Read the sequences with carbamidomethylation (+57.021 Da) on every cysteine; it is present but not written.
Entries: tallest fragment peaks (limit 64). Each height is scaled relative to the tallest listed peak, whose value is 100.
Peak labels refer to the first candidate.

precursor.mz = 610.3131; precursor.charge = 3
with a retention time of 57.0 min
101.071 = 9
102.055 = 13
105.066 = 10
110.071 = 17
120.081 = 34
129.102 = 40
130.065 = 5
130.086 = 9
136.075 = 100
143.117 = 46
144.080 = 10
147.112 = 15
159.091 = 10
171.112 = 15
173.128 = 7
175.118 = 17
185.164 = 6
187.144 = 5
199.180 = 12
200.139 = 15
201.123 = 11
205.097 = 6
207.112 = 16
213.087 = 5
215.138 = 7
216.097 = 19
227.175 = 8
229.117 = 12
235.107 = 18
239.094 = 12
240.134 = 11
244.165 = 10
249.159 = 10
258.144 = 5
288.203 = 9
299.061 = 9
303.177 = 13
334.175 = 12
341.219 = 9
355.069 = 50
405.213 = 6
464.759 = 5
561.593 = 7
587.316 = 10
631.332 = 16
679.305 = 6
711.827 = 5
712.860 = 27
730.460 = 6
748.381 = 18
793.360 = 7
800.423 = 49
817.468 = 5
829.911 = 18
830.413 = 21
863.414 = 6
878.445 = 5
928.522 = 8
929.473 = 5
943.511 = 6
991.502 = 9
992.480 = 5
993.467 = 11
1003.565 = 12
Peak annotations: [(101.07, "immonium Q"), (102.06, "immonium E"), (120.08, "immonium F"), (136.08, "immonium Y"), (143.12, "a2"), (171.11, "b2"), (175.12, "y1"), (205.10, "int. GF"), (207.11, "int. YA-CO"), (235.11, "int. YA"), (240.13, "int. EK-H2O"), (258.14, "int. EK"), (303.18, "y2"), (334.18, "b3"), (405.21, "b4"), (464.76, "y8 2+"), (631.33, "y11 2+"), (712.86, "y12 2+"), (748.38, "y13 2+"), (800.42, "y7"), (829.91, "y14 2+"), (830.41, "y14 2+ isotope"), (928.52, "y8")]
Suggested sequence: GIYAYGFEKPSAIQ[+0.9840]QR
Probability correct: 0.90
Theoretical neutral mass: 1827.9155 Da
Precursor mass error: +1.0 ppm
Matched intensity: 52%
Backbone bonds with an ion: 8 of 15
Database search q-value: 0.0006
Neutral mass: 1827.917 Da

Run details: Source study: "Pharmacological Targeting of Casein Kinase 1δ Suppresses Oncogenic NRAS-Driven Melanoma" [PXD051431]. Sample origin: Homo sapiens. Sample conditions: material: cells; treatment: bait: FLAG-S-USP46; extract: tandem affinity purification (anti-FLAG then S-protein). Digested with trypsin. MS instrument: Q Exactive | fragmentation: HCD.